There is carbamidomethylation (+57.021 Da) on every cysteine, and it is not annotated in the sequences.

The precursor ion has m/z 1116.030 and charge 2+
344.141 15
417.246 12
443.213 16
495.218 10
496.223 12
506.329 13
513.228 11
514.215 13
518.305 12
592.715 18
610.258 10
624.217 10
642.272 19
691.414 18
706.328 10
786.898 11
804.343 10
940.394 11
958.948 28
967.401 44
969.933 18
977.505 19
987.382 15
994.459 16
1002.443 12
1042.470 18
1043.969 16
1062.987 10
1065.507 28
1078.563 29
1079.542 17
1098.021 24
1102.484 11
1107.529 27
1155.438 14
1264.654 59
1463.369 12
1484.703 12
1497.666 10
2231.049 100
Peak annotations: y4 (506.329) | y6 +QG (691.414) | y10 (977.505) | y11 +T (1078.563) | y13 +SV (1264.654) | y22^2+ (1065.507) | b9 (804.343) | b10 +Y (967.401) | b5-H2O (514.215) | b7-H2O (642.272) | precursor (2231.049) | GIFV internal (417.246)
First choice: TDVESGASGYSVTGGGDQGIFVK (probable, 90%)
Mods: none
Calculated mass: 2230.0390 Da
Explained intensity: 47%
Cleavages seen: 7 of 22
Protein: AHNAK nucleoprotein 2 (Ahnak2, A0A7N9VR94)
Residues: 113-135
Measured neutral mass: 2230.045 Da

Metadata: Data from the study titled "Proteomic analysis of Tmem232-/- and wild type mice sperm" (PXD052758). The sample derives from Mus musculus. Experimental condition: material: sperm from caudal epididymis; time: 8 weeks old; multiplexed genotypes: Tmem232 knockout and wild type. Peptides were produced with trypsin as the protease. Which instrument? timsTOF Pro. Charge deconvolution was applied to those fragments whose charge was readable.